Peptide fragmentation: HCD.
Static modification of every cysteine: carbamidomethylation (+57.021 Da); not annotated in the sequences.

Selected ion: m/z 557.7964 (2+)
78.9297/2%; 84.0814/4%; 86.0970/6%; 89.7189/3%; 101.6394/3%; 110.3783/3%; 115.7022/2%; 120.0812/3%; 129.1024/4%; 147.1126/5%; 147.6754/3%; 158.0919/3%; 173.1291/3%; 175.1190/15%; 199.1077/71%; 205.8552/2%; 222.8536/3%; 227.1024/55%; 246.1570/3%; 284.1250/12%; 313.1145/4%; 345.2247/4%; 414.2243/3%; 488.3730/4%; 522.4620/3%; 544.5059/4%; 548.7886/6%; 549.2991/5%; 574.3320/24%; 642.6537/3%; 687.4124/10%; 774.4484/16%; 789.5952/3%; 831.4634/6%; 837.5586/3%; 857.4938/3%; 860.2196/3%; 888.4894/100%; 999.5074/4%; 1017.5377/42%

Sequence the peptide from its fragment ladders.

Neutral precursor mass: 1113.578 Da, from m/z 557.7964 at charge 2+.

y ladder as read from the C-terminus, with water plus a proton (19.018) as the base:
y1 175.1190: +156.1012 = R
y2 246.1570: +71.0380 = A
y3 345.2247: +99.0677 = V
y5 574.3320: +229.1073 = a gap that could be Q + T
y6 687.4124: +113.0804 = L/I
y7 774.4484: +87.0360 = S
y8 831.4634: +57.0150 = G
y9 888.4894: +57.0260 = G
y10 1017.5377: +129.0483 = E
Last y ion to whole peptide (MH+): 97.05 = P

b ions: N-terminus first, starting mass one proton (1.007):
b2 227.1024: +226.0951 = a gap that could be E + P
b3 284.1250: +57.0226 = G

Combined: PEGGSL[229.1073 Da]VAR. These steps give only the mass of each gap. I and L are not distinguished.

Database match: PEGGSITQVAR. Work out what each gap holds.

229.1073 = TQ (calculated 229.106)
The peptide's calculated mass is 1113.578 Da.

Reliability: high, 99%
Peak annotations:
- 86.10: immonium L/I
- 158.09: y_1-NH3
- 175.12: y_1
- 199.11: a_2
- 227.10: b_2
- 246.16: y_2
- 284.13: b_3
- 345.22: y_3
- 548.79: p-H2O 2+
- 574.33: y_5
- 687.41: y_6
- 774.45: y_7
- 831.46: y_8
- 888.49: y_9
- 1017.54: y_10